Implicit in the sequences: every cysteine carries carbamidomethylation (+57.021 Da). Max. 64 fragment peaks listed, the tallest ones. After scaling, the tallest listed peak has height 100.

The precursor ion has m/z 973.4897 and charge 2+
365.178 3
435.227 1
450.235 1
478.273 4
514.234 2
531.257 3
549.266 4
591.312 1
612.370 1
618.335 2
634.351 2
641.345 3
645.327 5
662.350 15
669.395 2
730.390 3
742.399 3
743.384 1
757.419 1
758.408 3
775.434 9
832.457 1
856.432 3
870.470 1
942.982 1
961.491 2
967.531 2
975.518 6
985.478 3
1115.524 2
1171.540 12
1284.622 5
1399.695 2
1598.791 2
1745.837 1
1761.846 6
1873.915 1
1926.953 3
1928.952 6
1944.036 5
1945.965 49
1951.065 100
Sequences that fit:
1. ALYSNILGEENTYLW(kyn)R (fairly high)
Chemical formula: C88H132N22O28 | Precursor mass error: +3.4 ppm | Intensity explained: 47% | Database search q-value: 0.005 | Protein's organism: Mus musculus | Order not shown by the fragments: A1-L2, L14-R16
Fragment assignments:
* 478.27 = y3
* 641.35 = y4
* 742.40 = y5
* 856.43 = y6
* 985.48 = y7
* 1171.54 = y9
* 1284.62 = y10
* 1598.79 = y13
* 1761.85 = y14
* 435.23 = b4
* 549.27 = b5
* 662.35 = b6
* 775.43 = b7
* 832.46 = b8
* 961.49 = b9
* 531.26 = b5-H2O
* 645.33 = b6-NH3
* 757.42 = b7-H2O
* 758.41 = b7-NH3
* 1945.97 = precursor

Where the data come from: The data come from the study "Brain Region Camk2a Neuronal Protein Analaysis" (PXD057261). Sample source (organism): Mus musculus. Protease: trypsin. The instrument in this experiment was timsTOF Pro.